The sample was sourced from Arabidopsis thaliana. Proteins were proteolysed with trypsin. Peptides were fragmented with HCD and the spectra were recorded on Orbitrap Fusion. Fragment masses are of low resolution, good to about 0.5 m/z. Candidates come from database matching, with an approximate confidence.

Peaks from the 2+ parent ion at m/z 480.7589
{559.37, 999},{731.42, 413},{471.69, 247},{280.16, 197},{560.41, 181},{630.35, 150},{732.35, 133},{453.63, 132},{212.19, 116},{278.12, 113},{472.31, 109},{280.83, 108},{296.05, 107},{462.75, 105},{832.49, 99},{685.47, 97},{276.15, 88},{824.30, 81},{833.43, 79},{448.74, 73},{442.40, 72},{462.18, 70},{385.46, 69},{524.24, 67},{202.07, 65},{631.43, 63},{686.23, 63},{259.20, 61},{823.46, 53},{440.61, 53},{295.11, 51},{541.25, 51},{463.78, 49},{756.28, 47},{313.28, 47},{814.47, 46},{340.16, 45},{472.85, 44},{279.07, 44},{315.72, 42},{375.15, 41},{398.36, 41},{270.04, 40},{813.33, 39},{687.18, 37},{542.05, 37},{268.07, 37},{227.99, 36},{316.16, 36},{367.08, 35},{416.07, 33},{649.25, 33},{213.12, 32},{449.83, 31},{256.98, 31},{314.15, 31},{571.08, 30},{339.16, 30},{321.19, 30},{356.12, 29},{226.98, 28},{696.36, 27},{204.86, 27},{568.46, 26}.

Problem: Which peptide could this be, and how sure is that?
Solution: QTTAPSVTR, probability 99%

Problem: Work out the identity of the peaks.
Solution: 276.15: y2+; 559.37: y5+; 280.16: y5++; 630.35: y6+; 731.42: y7+; 832.49: y8+; 685.47: b7+; 259.20: y2-NH3+; 814.47: y8-H2O+; 212.19: b2-H2O+; 202.07: a2+; 471.69: precursor-H2O++; 560.41: y5+ isotope; 631.43: y6+ isotope; 732.35: y7+ isotope

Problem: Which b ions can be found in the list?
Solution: b7.

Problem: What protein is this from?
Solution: Ubiquitin domain-containing protein DSK2b (DSK2B, Q9SII8), residues 104 to 112; it is shared, with other genes numbering 2.

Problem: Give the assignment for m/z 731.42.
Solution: The peak at m/z 731.42 comes from y7+, that is, the last 7 residues (TAPSVTR), charge 1+.

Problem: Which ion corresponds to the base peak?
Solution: The ion y5+ gives the peak at m/z 559.37; it corresponds to the last 5 residues (PSVTR), charge 1+.